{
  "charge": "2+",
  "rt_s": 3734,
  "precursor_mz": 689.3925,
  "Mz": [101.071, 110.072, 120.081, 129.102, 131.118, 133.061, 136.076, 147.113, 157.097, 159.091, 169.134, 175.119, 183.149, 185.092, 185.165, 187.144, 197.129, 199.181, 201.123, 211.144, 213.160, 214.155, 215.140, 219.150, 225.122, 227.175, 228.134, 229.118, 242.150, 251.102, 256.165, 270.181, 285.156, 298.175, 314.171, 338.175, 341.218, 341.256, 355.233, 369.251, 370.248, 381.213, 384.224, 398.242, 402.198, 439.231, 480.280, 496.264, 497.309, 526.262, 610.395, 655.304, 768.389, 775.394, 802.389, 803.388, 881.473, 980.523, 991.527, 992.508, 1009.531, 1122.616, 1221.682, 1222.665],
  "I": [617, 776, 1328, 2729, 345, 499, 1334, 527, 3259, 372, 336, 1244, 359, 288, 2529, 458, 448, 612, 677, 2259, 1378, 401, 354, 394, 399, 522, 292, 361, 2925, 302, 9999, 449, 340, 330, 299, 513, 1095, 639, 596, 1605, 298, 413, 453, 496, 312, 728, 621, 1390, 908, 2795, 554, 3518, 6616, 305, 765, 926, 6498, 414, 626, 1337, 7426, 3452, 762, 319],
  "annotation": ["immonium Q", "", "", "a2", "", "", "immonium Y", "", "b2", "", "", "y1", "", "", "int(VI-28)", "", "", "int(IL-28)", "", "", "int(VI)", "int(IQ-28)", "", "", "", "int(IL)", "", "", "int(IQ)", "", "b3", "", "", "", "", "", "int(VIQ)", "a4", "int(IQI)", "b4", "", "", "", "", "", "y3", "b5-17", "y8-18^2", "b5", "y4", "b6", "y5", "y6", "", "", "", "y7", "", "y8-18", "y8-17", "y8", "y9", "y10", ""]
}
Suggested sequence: GVVIQILESTYR (prob. 0.99)
Modifications: none
Chemical formula: C62H104N16O19
Calculated monoisotopic mass: 1376.7664 Da
Precursor error: +3.0 ppm
Matched intensity: 80%
Backbone bonds with an ion: 9 of 11
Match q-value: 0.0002
From protein: Calcium-binding mitochondrial carrier protein Aralar1 (PSYICH_LOCUS9443, A0A9P0GAA9)
Observed mass: 1376.770 Da
Order not shown by the fragments: G1-V2, T10-Y11

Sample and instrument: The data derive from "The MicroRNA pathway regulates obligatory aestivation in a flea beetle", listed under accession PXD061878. The sample analysed here came from Psylliodes chrysocephalus. Conditions of this sample: material: whole body, adult females (pool of 4). Protein cleavage by trypsin. For these measurements the instrument was Q Exactive and fragmentation was done by HCD.